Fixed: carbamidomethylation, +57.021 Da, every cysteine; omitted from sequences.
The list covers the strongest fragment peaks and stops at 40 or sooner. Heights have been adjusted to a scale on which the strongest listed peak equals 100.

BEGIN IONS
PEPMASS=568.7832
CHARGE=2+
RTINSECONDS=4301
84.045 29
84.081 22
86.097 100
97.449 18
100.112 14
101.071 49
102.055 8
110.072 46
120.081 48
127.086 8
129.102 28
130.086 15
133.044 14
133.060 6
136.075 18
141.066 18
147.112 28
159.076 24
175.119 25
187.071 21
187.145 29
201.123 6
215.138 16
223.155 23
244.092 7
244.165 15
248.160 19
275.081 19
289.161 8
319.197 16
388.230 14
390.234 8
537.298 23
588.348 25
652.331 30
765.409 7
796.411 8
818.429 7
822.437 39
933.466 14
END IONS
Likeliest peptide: ADQGLDFAATK (prob. 99%)
Mods: none; Chemical formula: C49H77N13O18; Theoretical neutral mass: 1135.5510 Da; Bonds covered: 9 of 10; From protein: Microtubule-associated protein 2 (Map2, P20357); Taxon: Mus musculus; Neutral mass: 1135.552 Da; Order taken from the database: A1-D2
Peak labels:
Imm-Q-NH3 84.045
Imm-K-NH3 84.081
Imm-L/I 86.097
Imm-Q 101.071
Imm-F 120.081
y1-H2O 129.102
y1-NH3 130.086
y1 147.112
a2 159.076
b2 187.071
internal DQ 244.092
y2 248.160
y3 319.197
y4 390.234
y5 537.298
y6 652.331
y7 765.409
y8 822.437
y9-NH3 933.466

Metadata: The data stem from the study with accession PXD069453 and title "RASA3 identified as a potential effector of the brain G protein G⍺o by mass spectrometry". Sample origin: Mus musculus. The sample: material: whole brain lysate immunoprecipitate; treatment: anti-Gαo IP, GTPγS; dose: 100 µM nucleotide; extract: gel plug in-gel tryptic digest. Proteins were cut into peptides with trypsin. The spectra were recorded on Q Exactive Plus.